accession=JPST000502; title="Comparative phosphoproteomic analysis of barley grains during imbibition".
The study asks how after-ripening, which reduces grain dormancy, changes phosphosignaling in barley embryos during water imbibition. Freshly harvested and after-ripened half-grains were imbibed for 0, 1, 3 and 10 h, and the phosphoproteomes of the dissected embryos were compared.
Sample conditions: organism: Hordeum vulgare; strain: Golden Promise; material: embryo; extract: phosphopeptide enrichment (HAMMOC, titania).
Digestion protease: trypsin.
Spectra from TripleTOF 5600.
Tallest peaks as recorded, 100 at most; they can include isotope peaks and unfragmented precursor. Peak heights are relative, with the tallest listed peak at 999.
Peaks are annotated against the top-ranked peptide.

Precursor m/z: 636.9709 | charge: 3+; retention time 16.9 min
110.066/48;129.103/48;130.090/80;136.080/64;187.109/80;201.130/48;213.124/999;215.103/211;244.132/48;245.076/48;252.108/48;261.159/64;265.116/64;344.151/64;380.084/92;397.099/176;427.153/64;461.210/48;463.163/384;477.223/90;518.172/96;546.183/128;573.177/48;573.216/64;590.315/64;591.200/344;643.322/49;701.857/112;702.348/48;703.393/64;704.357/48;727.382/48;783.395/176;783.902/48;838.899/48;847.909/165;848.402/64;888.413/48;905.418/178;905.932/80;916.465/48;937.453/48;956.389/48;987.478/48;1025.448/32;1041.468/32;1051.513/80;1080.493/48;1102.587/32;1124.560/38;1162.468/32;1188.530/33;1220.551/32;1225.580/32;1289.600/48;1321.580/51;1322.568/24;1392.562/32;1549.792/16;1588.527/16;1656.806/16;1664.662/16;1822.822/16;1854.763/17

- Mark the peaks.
  129.103 y1-H2O; 187.109 a2; 215.103 b2; 244.132 y2-NH3; 261.159 y2; 344.151 b3; 590.315 y5; 701.857 y12++; 703.393 y6; 783.395 y13++; 783.902 y13++ iso1; 838.899 y14-H2O++; 847.909 y14++; 905.418 y15++; 937.453 y8; 1051.513 y9; 1289.600 y11

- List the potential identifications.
  VDEYITHNM[Oxidation]SLTDINK [0.99]

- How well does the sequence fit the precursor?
  The calculated m/z equals 636.9718; accordingly, the error equals -1.4 ppm.

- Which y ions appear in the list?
  y2, y5, y6, y8, y9, y11, y12, y13, y14 and y15.